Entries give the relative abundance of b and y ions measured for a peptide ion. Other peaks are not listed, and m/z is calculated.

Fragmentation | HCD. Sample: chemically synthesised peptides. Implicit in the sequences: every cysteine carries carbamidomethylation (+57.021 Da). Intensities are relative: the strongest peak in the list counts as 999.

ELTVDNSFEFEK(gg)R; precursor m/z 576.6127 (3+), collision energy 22
175.119/30 "y(1)"
209.132/10 "y(2)^2"
243.134/90 "b(2)"
344.182/20 "b(3)"
347.188/60 "y(4)^2"
411.709/30 "y(5)^2"
417.257/40 "y(2)"
485.243/50 "y(6)^2"
528.759/50 "y(7)^2"
546.299/70 "y(3)"
585.781/140 "y(8)^2"
643.294/999 "y(9)^2"
692.828/430 "y(10)^2"
743.352/619 "y(11)^2"
759.352/20 "b(7)"
799.894/20 "y(12)^2"
822.410/130 "y(5)"
969.479/40 "y(6)"
1056.511/20 "y(7)"
1285.581/20 "y(9)"

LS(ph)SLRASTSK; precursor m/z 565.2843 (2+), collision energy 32
147.113/999 "y(1)"
234.145/679 "y(2)"
335.193/140 "y(3)"
381.727/60 "y(7)^2"
422.225/90 "y(4)"
425.243/430 "y(8)^2"
649.363/150 "y(6)"
762.447/200 "y(7)"
849.479/220 "y(8)"

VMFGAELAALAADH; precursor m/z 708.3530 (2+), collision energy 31
156.077/430 "y(1)"
231.116/999 "b(2)"
271.104/350 "y(2)"
342.141/410 "y(3)"
378.185/80 "b(3)"
413.178/629 "y(4)"
435.206/70 "b(4)"
506.243/60 "b(5)"
526.262/470 "y(5)"
593.299/90 "y(12)^2"
597.299/709 "y(6)"
635.286/70 "b(6)"
658.819/20 "y(13)^2"
668.336/979 "y(7)"
748.370/40 "b(7)"
781.420/649 "y(8)"
819.407/40 "b(8)"
890.444/20 "b(9)"
910.463/480 "y(9)"
981.500/230 "y(10)"
1038.521/729 "y(11)"
1185.590/669 "y(12)"
1316.630/50 "y(13)"

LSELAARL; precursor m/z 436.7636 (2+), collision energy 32
132.102/50 "y(1)"
201.123/180 "b(2)"
215.642/20 "y(4)^2"
288.203/40 "y(2)"
330.166/120 "b(3)"
359.240/170 "y(3)"
430.277/659 "y(4)"
543.361/559 "y(5)"
672.404/679 "y(6)"
741.425/100 "b(7)"
759.436/999 "y(7)"

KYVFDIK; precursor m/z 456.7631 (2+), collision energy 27
147.113/518 "y(1)"
260.197/974 "y(2)"
292.166/101 "b(2)"
375.224/152 "y(3)"
391.234/101 "b(3)"
522.292/329 "y(4)"
538.302/38 "b(4)"
621.361/721 "y(5)"
653.329/620 "b(5)"
766.413/177 "b(6)"
784.424/999 "y(6)"

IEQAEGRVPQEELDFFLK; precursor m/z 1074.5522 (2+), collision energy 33
147.113/470 "y(1)"
243.134/230 "b(2)"
260.197/779 "y(2)"
371.193/240 "b(3)"
407.265/559 "y(3)"
442.230/140 "b(4)"
554.334/779 "y(4)"
571.272/110 "b(5)"
619.312/150 "b(11)^2"
628.294/20 "b(6)"
669.361/250 "y(5)"
683.833/270 "b(12)^2"
740.376/100 "b(13)^2"
782.445/140 "y(6)"
784.395/420 "b(7)"
789.420/140 "y(13)^2"
797.889/529 "b(14)^2"
871.423/200 "b(15)^2"
883.463/999 "b(8)"
889.460/20 "y(15)^2"
911.487/100 "y(7)"
944.957/180 "b(16)^2"
953.489/200 "y(16)^2"
980.516/20 "b(9)"
1001.499/20 "b(17)^2"
1018.010/60 "y(17)^2"
1040.530/20 "y(8)"
1108.575/190 "b(10)"
1237.617/200 "b(11)"
1265.641/260 "y(10)"
1364.710/50 "y(11)"
1366.660/220 "b(12)"
1479.744/110 "b(13)"
1577.832/40 "y(13)"
1594.771/450 "b(14)"
1741.839/80 "b(15)"
1888.908/40 "b(16)"

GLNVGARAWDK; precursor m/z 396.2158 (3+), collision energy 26
147.113/80 "y(1)"
171.113/130 "b(2)"
262.140/40 "y(2)"
285.156/50 "b(3)"
373.701/20 "y(6)^2"
402.212/270 "y(7)^2"
451.746/280 "y(8)^2"
508.767/999 "y(9)^2"
746.394/10 "y(6)"
803.416/280 "y(7)"